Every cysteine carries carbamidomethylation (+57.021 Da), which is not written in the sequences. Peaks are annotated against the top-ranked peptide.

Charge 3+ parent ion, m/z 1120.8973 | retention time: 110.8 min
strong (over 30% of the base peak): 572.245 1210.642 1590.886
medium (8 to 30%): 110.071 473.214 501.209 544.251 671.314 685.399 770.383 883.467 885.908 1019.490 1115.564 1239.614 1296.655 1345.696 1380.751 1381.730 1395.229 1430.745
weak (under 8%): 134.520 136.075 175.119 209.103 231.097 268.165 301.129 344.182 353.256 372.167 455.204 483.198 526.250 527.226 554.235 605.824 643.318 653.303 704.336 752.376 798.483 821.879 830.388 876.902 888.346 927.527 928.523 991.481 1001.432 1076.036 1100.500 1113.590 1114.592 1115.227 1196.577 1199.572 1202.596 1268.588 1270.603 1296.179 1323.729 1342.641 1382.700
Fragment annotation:
y1 +R 175.119
y7 685.399
y8 +L 798.483
y9 +E 927.527
y11 +GE 1113.590
y12 +P 1210.642
y12^2 605.824
y13 +I 1323.729
y14 +G 1380.751
y16 +PL 1590.886
y24^2 1239.614
y26^2 +VL 1345.696
y27^2 +V 1395.229
y28^2 +A 1430.745
b4 501.209
b5 +A 572.245
b6 +V 671.314
b7 +V 770.383
b8 +L 883.467
b15^2 821.879
b16^2 +Q 885.908
b19^2 +PLG 1019.490
b20^2 +I 1076.036
b4-18 483.198
b5-18 554.235
b6-18 653.303
b7-18 752.376
b16-18^2 876.902
a4 473.214
a5 544.251
a6 643.318
precursor-17^3 1115.227
HA internal 209.103
PLG internal 268.165
YH internal 301.129
AYH internal 372.167
PGEEL internal 526.250
H immonium 110.071
Y immonium 136.075
y9 M+1 928.523
precursor-17^3 M+1 1115.564
Rank 1: EAYHAVVLSYGAEDHQPLGIPGEELPGVVSAR
Reliability: 99%
Molecular formula: C150H230N40O48
Calculated mass: 3359.6786 Da
Mass error: -2.5 ppm
Explained intensity: 79%
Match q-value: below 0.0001
Source protein: NADPH:adrenodoxin oxidoreductase, mitochondrial (Fdxr, Q61578)
Residues: 127-158
Precursor neutral mass: 3359.670 Da

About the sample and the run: Sample from Mus musculus. Peptides were generated by digestion with trypsin. Fragment spectra were generated by HCD and measured on Orbitrap Exploris 480.